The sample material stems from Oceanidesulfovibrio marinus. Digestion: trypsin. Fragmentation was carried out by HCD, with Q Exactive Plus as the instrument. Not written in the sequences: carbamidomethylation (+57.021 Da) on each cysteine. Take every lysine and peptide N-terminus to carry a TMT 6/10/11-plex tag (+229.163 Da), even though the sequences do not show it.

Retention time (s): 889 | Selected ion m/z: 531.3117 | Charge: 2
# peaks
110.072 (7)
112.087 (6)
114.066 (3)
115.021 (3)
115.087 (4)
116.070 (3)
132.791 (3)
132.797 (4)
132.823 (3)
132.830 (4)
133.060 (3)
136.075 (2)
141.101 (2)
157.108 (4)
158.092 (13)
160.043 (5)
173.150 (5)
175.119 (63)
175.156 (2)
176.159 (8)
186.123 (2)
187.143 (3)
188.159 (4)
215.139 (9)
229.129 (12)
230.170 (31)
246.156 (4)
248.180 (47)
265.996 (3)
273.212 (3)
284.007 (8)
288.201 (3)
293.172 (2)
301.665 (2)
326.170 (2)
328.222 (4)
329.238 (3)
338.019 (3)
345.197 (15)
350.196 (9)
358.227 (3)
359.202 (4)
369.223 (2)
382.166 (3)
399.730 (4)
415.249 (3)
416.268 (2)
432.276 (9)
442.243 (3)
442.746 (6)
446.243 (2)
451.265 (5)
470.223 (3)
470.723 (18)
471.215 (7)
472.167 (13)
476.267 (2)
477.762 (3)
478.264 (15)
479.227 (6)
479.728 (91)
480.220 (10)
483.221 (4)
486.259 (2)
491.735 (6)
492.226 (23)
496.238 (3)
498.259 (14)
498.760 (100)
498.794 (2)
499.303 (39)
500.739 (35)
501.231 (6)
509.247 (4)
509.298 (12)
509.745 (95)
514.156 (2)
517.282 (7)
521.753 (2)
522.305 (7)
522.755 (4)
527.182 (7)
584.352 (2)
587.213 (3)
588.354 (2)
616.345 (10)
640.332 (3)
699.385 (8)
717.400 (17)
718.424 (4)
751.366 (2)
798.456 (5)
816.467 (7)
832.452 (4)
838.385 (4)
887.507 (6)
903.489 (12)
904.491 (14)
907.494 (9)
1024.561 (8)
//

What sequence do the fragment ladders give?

Since the precursor at m/z 531.3117 has charge 2+, its neutral mass is 1060.609 Da.

Starting from a proton (1.007), the b series reads from the N-terminus:
b1 345.197: +344.190 = D with the terminal +229.16
b2 446.243: +101.046 = T
b3 517.282: +71.039 = A
b4 616.345: +99.063 = V
b5 717.400: +101.055 = T
b6 816.467: +99.067 = V
b7 887.507: +71.040 = A
Subtracting water and the last b ion from MH+: 156.10 = R

The spectrum matches DTAVTVAR, whose calculated mass is 1060.608 Da.

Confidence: secure, 99%
Peak identities:
imm R-17 112.09
y1-18 157.11
y1-17 158.09
y1 175.12
y2-17 229.13
whole tag 230.17
y2 246.16
b1 345.20
b2 446.24
b3 517.28
precursor-18(2+) 522.31
a4 588.35
b4 616.35
b5-18 699.39
b5 717.40
b6-18 798.46
b6 816.47
b7 887.51